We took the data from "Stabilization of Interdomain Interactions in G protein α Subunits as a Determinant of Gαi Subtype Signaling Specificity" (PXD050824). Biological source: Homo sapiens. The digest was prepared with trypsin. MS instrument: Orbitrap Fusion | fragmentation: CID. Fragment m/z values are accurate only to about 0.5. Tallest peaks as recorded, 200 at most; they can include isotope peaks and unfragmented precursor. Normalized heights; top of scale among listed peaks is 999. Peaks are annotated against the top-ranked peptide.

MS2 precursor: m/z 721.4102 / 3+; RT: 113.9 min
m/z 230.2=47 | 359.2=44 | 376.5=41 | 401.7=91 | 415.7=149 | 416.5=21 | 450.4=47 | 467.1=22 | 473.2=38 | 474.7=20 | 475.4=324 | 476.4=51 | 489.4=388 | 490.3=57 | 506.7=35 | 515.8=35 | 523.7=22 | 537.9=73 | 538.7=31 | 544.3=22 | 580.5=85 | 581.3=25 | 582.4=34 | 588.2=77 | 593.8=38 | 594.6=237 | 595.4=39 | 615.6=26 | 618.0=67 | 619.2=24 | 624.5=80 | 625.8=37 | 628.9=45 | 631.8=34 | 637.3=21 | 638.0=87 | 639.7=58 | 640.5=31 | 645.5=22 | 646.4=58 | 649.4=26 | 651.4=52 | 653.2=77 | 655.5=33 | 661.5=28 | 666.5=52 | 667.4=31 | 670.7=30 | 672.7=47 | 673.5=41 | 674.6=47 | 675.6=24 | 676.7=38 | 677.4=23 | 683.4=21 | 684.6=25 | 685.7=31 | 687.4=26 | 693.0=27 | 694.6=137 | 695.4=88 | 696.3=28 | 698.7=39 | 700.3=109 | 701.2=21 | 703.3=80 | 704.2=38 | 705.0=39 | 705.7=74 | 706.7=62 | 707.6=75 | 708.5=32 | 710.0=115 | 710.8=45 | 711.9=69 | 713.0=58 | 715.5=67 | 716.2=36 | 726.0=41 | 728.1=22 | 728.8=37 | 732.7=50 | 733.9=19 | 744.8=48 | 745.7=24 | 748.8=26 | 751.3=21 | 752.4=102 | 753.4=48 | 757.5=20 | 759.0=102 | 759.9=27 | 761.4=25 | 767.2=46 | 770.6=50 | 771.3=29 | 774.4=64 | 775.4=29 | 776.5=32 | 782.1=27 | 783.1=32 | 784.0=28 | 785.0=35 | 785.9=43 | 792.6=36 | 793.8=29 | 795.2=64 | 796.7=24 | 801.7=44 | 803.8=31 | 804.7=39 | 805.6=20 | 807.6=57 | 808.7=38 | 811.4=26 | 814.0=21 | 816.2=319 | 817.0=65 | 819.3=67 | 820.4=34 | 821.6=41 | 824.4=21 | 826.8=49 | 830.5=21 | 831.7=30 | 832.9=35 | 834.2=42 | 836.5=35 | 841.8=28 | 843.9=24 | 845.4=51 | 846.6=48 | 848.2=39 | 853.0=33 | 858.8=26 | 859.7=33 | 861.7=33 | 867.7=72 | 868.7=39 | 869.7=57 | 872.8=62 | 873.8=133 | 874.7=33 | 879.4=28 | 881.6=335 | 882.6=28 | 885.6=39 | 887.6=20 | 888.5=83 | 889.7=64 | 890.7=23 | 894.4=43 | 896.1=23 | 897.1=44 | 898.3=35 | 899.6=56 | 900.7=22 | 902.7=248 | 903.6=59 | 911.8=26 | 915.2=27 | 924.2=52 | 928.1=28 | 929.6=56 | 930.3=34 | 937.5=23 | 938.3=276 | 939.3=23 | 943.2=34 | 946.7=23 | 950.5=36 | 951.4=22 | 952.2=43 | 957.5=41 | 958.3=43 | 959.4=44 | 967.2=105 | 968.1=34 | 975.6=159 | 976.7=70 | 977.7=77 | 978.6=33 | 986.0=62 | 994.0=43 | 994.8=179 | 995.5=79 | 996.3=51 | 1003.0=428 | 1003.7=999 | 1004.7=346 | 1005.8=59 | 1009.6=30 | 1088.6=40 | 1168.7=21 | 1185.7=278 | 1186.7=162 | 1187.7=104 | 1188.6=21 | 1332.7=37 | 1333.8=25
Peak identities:
y5+	646.4
y6+ +Q	774.4
y7+ +N	888.5
y8+ +S	975.6
y10+ +PL	1185.7
y11+ +F	1332.7
y13++ +NK(+229.16)	902.7
b3+ +(+229.16)-ENK(+229.16)	830.5
b3++	415.7
b4+ +F	977.7
b4++	489.4
b6++ +PL	594.6
b7++ +S	638.0
b9++ +NQ	759.0
b10++ +N	816.2
b11++ +M	881.6
b12++ +L	938.3
b13++ +L	994.8
y6+ iso1	775.4
y8+ iso1	976.7
b4+ iso1	978.6
y10+ iso1	1186.7
y11+ iso1	1333.8
Top candidate: (+229.16)-ENK(+229.16)FPLSNQNMLLR
Est. probability: 99%
Mods: a TMT 6/10/11-plex tag on the N-terminus and a TMT 6/10/11-plex tag on K3 | Formula: C90[13C]8H162N24[15N]2O26S | Precursor mass error: +0.2 ppm | Matched intensity: 26% | Bonds covered: 11 of 13 | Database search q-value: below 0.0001 | Protein match: Phospholipid-transporting ATPase ID (ATP8B2, P98198) | Precursor neutral mass: 2161.209 Da | Order taken from the database: N2-K3, P5-L6